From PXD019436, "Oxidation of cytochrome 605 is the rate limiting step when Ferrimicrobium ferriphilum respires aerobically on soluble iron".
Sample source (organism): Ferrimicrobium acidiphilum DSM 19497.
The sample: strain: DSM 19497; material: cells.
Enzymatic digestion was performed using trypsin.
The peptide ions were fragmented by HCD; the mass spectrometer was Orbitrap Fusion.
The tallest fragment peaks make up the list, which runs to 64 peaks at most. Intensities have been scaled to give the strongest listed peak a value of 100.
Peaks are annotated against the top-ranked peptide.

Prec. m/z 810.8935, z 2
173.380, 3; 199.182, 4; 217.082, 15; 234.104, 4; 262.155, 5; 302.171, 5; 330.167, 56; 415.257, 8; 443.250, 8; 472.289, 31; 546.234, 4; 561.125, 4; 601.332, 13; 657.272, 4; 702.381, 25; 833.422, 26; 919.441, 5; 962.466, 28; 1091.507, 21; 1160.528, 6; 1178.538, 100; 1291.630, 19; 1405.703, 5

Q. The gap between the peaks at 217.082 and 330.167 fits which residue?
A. Observed 113.085, residue mass 113.084, matched to leucine or isoleucine (L/I).

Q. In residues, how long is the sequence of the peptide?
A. 14 residues long.

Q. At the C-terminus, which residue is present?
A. R (arginine).

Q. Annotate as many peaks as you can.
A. 262.155 [y2 +SR], 472.289 [y4 +PL], 601.332 [y5 +E], 702.381 [y6 +T], 833.422 [y7 +M], 962.466 [y8 +E], 1091.507 [y9 +E], 1178.538 [y10 +S], 1291.630 [y11 +I], 217.082 [b2 +TD], 330.167 [b3 +L], 443.250 [b4 +I], 1160.528 [y10-H2O], 302.171 [a3], 415.257 [a4]

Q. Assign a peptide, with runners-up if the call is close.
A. TDLISEEMTEPLSR - 99%